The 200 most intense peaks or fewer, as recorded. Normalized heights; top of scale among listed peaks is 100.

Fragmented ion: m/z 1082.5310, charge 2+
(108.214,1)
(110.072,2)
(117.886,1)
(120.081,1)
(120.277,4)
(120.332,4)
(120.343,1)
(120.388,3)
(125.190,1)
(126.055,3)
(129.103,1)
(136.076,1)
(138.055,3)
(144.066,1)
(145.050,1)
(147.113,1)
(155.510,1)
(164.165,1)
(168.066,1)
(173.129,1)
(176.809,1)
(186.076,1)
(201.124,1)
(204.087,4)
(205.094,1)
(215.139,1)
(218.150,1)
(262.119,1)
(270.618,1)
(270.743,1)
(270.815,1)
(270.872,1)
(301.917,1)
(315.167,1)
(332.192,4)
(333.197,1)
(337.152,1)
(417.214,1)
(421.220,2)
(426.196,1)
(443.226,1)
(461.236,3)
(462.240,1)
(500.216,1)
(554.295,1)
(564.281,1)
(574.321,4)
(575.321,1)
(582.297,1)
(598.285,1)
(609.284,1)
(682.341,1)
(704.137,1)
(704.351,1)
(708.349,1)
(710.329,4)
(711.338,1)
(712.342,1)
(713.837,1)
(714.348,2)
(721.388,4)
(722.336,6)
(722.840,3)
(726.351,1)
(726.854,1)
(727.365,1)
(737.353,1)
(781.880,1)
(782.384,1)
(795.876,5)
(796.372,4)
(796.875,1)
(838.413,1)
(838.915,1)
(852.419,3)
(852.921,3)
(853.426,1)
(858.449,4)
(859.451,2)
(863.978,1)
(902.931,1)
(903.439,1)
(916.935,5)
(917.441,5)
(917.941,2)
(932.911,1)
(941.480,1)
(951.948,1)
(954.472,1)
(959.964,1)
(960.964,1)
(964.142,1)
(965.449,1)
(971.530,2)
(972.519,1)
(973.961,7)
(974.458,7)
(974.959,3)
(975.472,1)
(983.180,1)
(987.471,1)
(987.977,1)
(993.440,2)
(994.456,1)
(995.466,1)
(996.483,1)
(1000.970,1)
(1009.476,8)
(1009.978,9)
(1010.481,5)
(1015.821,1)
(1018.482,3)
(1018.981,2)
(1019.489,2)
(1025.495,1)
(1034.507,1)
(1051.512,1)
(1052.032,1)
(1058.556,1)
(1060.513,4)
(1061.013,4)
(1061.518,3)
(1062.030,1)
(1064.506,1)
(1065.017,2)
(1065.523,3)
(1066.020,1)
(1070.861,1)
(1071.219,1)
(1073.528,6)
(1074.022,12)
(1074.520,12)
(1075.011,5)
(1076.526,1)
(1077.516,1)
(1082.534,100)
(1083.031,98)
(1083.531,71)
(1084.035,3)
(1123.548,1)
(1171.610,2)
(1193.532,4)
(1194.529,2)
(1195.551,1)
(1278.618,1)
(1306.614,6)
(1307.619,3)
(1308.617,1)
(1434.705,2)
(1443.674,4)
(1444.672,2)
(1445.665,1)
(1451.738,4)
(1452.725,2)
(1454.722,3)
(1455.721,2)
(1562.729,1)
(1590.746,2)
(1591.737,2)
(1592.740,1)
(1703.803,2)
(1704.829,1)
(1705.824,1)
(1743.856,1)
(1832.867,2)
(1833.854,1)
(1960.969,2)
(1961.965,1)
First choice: TYRGMTPGEAEIHFLENAK (0.99)
Mods: none | Molecular formula: C95H146N26O30S | Precursor mass error: +2.6 ppm | Explained intensity: 81% | Cleavages seen: 12 of 18 | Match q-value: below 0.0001 | From protein: Band 4.1-like protein 1 (Epb41l1, Q9Z2H5) | Organism: Mus musculus
Marked peaks: 110.07 [H immonium], 120.08 [F immonium], 129.10 [y1-H2O+], 136.08 [Y immonium], 147.11 [y1+], 201.12 [y2-NH3+], 218.15 [y2+], 315.17 [y3-NH3+], 332.19 [y3+], 333.20 [y3+ M+1], 421.22 [b3+], 443.23 [y4-H2O+], 461.24 [y4+], 462.24 [y4+ M+1], 574.32 [y5+], 575.32 [y5+ M+1], 609.28 [b5+], 704.35 [y6-NH3+], 710.33 [b6+], 711.34 [b6+ M+1], 712.34 [b6+ M+2], 721.39 [y6+], 722.34 [b13++], 722.84 [b13++ M+1], 795.88 [b14++], 796.37 [b14++ M+1], 796.88 [b14++ M+2], 852.42 [b15++], 852.92 [b15++ M+1], 853.43 [b15++ M+2], 858.45 [y7+], 859.45 [y7+ M+1], 916.94 [b16++], 917.44 [b16++ M+1], 917.94 [b16++ M+2], 941.48 [y17-H2O++], 965.45 [b17-NH3++], 971.53 [y8+], 973.96 [b17++], 974.46 [b17++ M+1], 974.96 [b17++ M+2], 993.44 [b9+], 1000.97 [b18-NH3++], 1009.48 [b18++], 1009.98 [b18++ M+1], 1010.48 [b18++ M+2], 1073.53 [precursor-H2O++], 1074.02 [precursor-NH3++], 1074.52 [precursor-NH3++ M+1], 1082.53 [precursor++], 1083.03 [precursor++ M+1], 1083.53 [precursor++ M+2], 1084.04 [precursor++ M+3], 1171.61 [y10+], 1193.53 [b11+], 1194.53 [b11+ M+1], 1278.62 [a12+], 1306.61 [b12+], 1307.62 [b12+ M+1], 1308.62 [b12+ M+2], 1443.67 [b13+], 1444.67 [b13+ M+1], 1445.67 [b13+ M+2], 1454.72 [y13+], 1455.72 [y13+ M+1], 1590.75 [b14+], 1591.74 [b14+ M+1], 1592.74 [b14+ M+2], 1703.80 [b15+], 1743.86 [y16+], 1832.87 [b16+]

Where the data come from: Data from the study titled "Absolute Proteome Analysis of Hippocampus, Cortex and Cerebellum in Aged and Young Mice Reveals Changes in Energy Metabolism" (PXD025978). The sample derives from Mus musculus. Digested with trypsin. Mass spectrometer: Q Exactive HF. Fragmentation method: HCD.